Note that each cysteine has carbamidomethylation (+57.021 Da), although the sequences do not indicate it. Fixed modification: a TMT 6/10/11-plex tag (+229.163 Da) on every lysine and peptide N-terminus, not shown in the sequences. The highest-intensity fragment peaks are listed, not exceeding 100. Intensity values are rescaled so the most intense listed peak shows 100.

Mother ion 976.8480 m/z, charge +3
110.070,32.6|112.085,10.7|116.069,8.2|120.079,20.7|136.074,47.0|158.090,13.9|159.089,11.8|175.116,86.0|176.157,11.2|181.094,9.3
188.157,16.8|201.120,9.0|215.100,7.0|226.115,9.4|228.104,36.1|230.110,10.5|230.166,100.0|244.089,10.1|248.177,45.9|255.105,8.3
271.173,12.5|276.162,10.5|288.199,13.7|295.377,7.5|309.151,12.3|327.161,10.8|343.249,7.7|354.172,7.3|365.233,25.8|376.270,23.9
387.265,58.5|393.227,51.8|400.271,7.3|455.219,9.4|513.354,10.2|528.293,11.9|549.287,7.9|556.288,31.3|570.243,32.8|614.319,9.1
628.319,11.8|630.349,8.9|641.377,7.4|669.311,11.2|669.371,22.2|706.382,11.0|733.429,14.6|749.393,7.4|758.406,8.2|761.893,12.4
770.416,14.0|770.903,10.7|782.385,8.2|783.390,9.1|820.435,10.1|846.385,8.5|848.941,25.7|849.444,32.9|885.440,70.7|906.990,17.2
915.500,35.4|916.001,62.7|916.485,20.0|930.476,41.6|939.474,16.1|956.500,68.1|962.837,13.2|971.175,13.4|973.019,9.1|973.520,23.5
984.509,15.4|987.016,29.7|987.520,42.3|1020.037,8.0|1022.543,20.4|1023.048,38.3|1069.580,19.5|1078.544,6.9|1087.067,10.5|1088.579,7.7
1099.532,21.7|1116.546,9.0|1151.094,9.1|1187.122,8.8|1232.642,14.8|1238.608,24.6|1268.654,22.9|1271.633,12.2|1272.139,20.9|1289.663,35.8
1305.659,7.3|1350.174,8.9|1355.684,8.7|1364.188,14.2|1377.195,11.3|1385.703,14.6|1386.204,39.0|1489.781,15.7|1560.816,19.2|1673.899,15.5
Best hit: YYLTDVDRIATVGYLPTQQDVLR (99%)
Calculated monoisotopic mass: 2927.5596 Da | Backbone bonds with an ion: 20 of 22 | Protein match: Guanine nucleotide-binding protein subunit alpha-11 (Gna11, P21278) | Residues: 159-181 | Species: Mus musculus | Residues the ladder does not order: P16-T17, Q19-D20
Matched peaks:
y1 +R	175.116
y2 +L	288.199
y3 +V	387.265
y5 +QD	630.349
y6 +Q	758.406
y8 +PT	956.500
y9 +L	1069.580
y10 +Y	1232.642
y11 +G	1289.663
y13 +TV	1489.781
y14 +A	1560.816
y15 +I	1673.899
y16^2 +R	915.500
y17^2 +D	973.019
y18^2 +V	1022.543
y21^2 +LTD	1187.122
y22^2 +Y	1268.654
b1 +Y	393.227
b2 +Y	556.288
b3 +L	669.371
b4 +T	770.416
b5 +D	885.440
b6 +V	984.509
b7 +D	1099.532
b8^2 +R	628.319
b11^2 +IAT	770.903
b12^2 +V	820.435
b13^2 +G	848.941
b14^2 +Y	930.476
b15^2 +L	987.016
b20^2	1271.633
y1-NH3	158.090
y2-NH3	271.173
y8-NH3	939.474
y16-NH3^2	906.990
b8-NH3	1238.608
b11-H2O^2	761.893
a1	365.233
a2	528.293
a3	641.377
prec-NH3^3	971.175
internal TV	201.120
internal DV	215.100
internal TQ	230.110
internal QD	244.089
internal PTQ-H2O	309.151
internal PTQ	327.161
internal PTQQ	455.219
internal PTQQD	570.243
internal PTQQDV	669.311
immonium R-NH3	112.085
immonium Y	136.074
whole tag	230.166
b13^2 isotope	849.444
y16^2 isotope	916.001
b15^2 isotope	987.520
y18^2 isotope	1023.048
b20^2 isotope	1272.139

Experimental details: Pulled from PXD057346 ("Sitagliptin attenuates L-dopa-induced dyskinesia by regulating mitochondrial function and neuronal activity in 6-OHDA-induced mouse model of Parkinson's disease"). Origin (species): Mus musculus. Sample conditions: run type: fraction series; material: striatum; mixed conditions: vehicle + L-dopa and sitagliptin + L-dopa; fraction: fraction 11. The peptides come from proteins digested with trypsin. Instrument: Orbitrap Exploris 240, HCD.